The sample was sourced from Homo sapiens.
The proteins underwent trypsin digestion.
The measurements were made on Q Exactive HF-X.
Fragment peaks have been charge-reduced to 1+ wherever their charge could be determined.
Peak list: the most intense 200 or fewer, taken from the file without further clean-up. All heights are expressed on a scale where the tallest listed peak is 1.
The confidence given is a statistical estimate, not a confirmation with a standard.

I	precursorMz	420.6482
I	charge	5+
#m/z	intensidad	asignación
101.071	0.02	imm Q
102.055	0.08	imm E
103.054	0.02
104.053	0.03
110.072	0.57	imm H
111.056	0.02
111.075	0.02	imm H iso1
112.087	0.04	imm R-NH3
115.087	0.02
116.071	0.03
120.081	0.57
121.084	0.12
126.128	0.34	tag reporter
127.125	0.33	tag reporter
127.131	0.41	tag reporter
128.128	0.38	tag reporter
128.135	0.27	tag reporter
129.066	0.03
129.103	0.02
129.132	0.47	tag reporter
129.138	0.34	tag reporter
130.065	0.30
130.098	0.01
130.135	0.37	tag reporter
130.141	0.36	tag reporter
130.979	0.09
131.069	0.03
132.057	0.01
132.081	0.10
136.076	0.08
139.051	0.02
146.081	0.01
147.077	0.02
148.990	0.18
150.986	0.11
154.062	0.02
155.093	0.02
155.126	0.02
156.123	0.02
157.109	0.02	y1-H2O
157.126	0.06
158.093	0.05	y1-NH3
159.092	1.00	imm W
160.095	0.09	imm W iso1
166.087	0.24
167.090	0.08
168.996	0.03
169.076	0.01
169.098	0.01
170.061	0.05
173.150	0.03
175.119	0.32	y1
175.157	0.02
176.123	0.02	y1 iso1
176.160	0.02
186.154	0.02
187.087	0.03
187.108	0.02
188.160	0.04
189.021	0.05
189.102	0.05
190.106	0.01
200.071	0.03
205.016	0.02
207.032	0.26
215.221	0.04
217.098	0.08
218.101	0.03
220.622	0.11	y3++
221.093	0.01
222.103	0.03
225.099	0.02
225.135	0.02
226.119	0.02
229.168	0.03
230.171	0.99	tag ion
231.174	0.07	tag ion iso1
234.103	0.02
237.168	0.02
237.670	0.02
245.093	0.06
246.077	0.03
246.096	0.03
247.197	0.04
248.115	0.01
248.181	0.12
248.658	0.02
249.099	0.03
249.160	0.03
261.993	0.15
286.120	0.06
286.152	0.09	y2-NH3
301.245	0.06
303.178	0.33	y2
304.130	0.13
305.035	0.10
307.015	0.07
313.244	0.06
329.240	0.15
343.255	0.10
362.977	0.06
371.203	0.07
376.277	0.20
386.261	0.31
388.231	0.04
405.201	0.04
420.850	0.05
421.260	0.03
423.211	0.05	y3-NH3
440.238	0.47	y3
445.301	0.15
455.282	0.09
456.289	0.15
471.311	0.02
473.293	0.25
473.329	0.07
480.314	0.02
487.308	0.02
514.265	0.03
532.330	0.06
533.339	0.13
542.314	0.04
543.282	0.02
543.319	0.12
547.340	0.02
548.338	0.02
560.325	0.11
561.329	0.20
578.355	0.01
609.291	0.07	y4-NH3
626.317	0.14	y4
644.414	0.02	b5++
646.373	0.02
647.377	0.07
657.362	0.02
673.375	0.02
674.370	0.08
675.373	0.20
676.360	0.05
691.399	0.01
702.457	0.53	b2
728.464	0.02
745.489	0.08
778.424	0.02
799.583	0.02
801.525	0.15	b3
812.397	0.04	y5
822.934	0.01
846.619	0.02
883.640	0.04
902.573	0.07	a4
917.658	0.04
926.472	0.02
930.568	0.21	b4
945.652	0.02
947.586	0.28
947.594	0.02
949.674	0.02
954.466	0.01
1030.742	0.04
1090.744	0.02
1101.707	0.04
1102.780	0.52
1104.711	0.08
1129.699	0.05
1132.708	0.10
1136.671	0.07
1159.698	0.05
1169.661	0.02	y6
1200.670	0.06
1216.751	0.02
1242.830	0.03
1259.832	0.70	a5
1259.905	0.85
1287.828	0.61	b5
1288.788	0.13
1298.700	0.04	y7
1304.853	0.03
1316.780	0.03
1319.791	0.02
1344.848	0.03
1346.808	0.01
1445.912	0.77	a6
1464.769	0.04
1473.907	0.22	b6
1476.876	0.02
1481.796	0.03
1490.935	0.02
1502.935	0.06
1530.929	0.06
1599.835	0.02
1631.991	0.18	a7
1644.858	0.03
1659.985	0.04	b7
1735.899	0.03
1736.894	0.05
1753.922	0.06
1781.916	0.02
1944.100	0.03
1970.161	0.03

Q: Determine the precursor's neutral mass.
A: By the relation M = (m/z − 1.00728) × 5, M is 2098.205 Da.

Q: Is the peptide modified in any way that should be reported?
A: Yes (a TMT 6/10/11-plex tag on the N-terminus, a TMT 6/10/11-plex tag on K1 and a TMT 6/10/11-plex tag on K5).

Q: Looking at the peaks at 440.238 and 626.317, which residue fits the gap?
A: A difference of 186.079 is observed; it matches tryptophan (W), residue mass 186.079.

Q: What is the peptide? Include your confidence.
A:
1) [TMT6plex]-K[TMT6plex]DVEK[TMT6plex]WWHQR 0.99

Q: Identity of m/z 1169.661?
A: m/z 1169.661 = y6; the last 6 residues (KWWHQR), charge 1+.

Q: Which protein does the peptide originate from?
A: Leucine--tRNA ligase, mitochondrial (LARS2, Q15031), residues 57 to 66.